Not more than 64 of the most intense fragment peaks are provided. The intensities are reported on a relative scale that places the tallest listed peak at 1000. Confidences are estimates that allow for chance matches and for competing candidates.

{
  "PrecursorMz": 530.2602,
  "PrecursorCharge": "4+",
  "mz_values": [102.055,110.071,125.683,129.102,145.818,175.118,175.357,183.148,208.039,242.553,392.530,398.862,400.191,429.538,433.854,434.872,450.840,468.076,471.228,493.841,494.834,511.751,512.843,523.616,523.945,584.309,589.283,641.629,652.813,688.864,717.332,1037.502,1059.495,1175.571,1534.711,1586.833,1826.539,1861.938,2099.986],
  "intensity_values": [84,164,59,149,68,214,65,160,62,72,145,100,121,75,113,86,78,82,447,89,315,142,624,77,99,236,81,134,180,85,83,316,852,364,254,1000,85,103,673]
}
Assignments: 175.118 y1 +R | 1175.571 y9 | 392.530 y9^3 | 652.813 y10^2 +E | 717.332 y11^2 +E | 1534.711 y12 +T | 400.191 b3 +RDQ | 471.228 b4 +A | 584.309 b5 +L | 102.055 imm(E) | 110.071 imm(H)
Candidate peptides:
- RDQALTEEHARQQHNER [90%]
Modified residues: none
Theoretical neutral mass: 2117.0111 Da
Bonds covered: 7 of 16
Observed mass: 2117.012 Da

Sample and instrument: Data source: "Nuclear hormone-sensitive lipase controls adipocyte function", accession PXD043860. Source organism: Homo sapiens. The proteins were cleaved with trypsin. Acquisition was done on Q Exactive. Fragment peaks have been charge-reduced to 1+ wherever their charge could be determined.